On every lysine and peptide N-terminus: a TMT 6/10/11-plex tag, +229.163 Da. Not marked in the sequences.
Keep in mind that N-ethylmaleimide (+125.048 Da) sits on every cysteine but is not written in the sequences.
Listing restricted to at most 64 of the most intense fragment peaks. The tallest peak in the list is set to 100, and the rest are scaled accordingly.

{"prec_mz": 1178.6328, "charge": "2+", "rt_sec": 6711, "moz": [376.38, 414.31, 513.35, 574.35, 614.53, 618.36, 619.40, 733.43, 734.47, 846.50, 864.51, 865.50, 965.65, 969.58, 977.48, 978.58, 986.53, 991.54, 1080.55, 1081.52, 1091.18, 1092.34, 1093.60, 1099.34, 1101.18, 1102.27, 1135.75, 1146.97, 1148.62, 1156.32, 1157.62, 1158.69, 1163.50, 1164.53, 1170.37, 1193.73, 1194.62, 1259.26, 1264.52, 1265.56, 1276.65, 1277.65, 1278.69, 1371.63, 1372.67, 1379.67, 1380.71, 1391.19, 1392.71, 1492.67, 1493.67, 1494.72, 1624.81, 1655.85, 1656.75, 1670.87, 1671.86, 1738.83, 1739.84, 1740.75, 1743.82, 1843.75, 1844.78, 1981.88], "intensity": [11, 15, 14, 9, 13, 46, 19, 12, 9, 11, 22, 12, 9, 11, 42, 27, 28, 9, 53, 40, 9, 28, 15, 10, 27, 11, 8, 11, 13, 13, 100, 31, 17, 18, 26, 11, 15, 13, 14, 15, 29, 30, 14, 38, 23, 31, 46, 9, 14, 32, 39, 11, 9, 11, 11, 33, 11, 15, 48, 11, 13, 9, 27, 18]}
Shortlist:
- LAVTSYTDIADLMDAGNK: 0.99
Molecular formula: C97[13C]8H172N22[15N]2O34S; Mass error: +4.8 ppm; Share of listed intensity explained: 37%; Bond coverage: 12 of 17; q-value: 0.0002; Neutral mass: 2355.251 Da; Order not shown by the fragments: L1-A2, T4-S5, L12-M13, A15-N17
Peak labels: 376.38 y1 | 618.36 y4 | 733.43 y5 | 977.48 y7 | 1163.50 y9 | 1276.65 y10 | 1492.67 y12 | 1655.85 y13 | 1843.75 y15 | 414.31 b2 | 513.35 b3 | 965.65 b7 | 1080.55 b8 | 1193.73 b9 | 1264.52 b10 | 1379.67 b11 | 1738.83 b14 | 846.50 b6-H2O | 864.51 b6 or y6 | 619.40 y4 iso1 | 978.58 y7 iso1 | 1081.52 b8 iso1 | 1656.75 y13 iso1

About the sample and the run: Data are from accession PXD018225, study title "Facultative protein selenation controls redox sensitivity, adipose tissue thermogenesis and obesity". Origin (species): Mus musculus. Enzyme used for proteolysis: trypsin. Instrument and fragmentation method: LTQ Orbitrap Velos, CID. Fragment m/z values are accurate only to about 0.5.